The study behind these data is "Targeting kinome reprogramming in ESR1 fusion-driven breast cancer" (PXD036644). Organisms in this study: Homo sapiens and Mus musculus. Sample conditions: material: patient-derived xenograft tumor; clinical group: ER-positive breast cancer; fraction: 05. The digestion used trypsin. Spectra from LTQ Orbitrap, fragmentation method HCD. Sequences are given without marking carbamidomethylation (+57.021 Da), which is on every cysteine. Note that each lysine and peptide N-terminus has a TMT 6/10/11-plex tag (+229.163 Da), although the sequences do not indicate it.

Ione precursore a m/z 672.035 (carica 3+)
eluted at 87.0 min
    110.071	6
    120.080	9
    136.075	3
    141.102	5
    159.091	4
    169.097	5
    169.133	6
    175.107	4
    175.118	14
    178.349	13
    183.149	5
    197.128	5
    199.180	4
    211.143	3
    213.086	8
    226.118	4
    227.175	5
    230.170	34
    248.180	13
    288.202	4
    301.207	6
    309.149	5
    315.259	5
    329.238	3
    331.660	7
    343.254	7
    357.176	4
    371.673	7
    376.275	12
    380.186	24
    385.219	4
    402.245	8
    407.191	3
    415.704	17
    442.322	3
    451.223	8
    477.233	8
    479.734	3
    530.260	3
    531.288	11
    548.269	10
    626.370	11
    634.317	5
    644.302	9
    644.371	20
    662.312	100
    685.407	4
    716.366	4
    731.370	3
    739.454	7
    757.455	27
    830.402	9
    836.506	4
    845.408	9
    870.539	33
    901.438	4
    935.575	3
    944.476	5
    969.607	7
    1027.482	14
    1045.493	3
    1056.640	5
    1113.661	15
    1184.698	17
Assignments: none made
Shortlist: no reliable match
Observed mass: 2013.083 Da